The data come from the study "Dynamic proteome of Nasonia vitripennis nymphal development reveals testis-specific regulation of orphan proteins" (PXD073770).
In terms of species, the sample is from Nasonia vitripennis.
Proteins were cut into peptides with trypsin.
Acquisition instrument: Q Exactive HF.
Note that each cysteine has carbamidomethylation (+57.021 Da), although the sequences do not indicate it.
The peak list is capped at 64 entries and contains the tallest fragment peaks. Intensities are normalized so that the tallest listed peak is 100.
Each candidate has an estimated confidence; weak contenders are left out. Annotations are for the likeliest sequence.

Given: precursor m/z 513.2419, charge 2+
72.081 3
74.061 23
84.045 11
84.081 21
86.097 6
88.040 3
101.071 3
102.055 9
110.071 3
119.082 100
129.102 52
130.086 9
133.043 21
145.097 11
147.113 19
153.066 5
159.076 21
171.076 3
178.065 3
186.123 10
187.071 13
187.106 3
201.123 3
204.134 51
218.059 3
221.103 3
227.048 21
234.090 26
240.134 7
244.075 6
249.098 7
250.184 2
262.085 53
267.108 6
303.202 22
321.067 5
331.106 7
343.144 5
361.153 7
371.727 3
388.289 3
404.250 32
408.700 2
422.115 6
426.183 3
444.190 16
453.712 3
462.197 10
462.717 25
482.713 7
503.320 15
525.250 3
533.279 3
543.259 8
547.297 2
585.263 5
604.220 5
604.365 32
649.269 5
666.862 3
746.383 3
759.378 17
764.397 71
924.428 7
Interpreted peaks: 147.113 y1 +K, 204.134 y2 +G, 303.202 y3 +V, 404.250 y4 +T, 503.320 y5 +V, 604.365 y6 +T, 764.397 y7 +C, 924.428 y8 +C, 462.717 y8^2, 262.085 b2 +TC, 422.115 b3 +C, 129.102 y1-H2O, 130.086 y1-NH3, 186.123 y2-H2O, 187.106 y2-NH3, 746.383 y7-H2O, 453.712 y8-H2O^2, 244.075 b2-H2O, 604.220 b5-H2O, 74.061 a1, 234.090 a2, 201.123 TV internal, 321.067 CC internal, 343.144 CTV-H2O internal, 361.153 CTV internal, 72.081 imm. V, 84.081 imm. K-NH3, 133.043 imm. C(cam)
Suggested sequence: TCCTVTVGK - firm, 99%
PTMs: only the fixed ones | Chemical formula: C40H72N12O15S2 | Share of listed intensity explained: 62% | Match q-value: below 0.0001